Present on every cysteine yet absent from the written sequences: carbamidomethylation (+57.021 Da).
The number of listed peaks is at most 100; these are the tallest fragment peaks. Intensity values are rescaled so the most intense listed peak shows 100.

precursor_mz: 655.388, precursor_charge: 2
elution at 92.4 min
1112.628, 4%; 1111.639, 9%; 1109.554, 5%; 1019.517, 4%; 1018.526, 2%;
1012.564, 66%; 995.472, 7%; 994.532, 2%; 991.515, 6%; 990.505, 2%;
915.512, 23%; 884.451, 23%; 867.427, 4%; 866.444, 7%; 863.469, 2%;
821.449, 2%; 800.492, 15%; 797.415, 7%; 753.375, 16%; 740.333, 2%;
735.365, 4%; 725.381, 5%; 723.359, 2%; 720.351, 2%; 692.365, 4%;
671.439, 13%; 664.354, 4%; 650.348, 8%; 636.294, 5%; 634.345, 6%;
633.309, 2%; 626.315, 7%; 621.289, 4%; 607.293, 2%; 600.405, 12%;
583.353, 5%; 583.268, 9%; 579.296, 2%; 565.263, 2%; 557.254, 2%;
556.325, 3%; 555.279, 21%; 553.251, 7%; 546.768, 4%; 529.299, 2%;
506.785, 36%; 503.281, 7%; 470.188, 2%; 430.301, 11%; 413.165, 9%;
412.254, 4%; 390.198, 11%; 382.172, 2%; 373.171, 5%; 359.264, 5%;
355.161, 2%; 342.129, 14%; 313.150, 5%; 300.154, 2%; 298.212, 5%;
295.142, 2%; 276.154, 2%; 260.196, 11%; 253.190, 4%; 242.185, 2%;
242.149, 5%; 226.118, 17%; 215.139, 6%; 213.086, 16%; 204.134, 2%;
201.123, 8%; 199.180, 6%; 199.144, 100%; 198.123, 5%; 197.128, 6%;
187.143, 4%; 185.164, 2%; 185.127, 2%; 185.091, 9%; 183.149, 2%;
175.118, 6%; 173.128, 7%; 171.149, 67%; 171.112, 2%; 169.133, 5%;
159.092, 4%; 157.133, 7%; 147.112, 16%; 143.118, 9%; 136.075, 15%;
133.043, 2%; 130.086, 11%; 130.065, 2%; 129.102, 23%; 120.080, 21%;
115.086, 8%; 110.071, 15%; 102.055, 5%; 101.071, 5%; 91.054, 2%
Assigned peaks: 147.112 y1, 260.196 y2, 359.264 y3, 430.301 y4, 600.405 y6, 671.439 y7, 800.492 y8, 915.512 y9, 1012.564 y10, 506.785 y10^2+, 1111.639 y11, 556.325 y11^2+, 199.144 b2, 298.212 b3, 129.102 y1-H2O, 130.086 y1-NH3, 242.185 y2-H2O, 692.365 b7-H2O, 171.149 a2, 143.118 internal GL-CO, 157.133 internal LA-CO, 169.133 internal VP-CO, 171.112 internal GL, 185.091 internal PD-CO, 185.127 internal LA, 197.128 internal VP, 213.086 internal PD, 242.149 internal AGL, 342.129 internal PDE, 413.165 internal PDEA, 470.188 internal PDEAG, 583.268 internal PDEAGL, 102.055 imm. E
Leading candidate: VVVPDEAGLAVLK
Est. probability: 0.99
Chemical formula: C60H104N14O18; Intensity explained: 59%; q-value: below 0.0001; Precursor neutral mass: 1308.761 Da; Residues the ladder does not order: G8-L9

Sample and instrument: Derived from Mytilus edulis. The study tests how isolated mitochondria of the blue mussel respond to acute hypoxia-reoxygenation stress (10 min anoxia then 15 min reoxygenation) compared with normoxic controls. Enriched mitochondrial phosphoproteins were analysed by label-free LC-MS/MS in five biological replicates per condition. Cleavage enzyme: trypsin. Spectra from Q Exactive.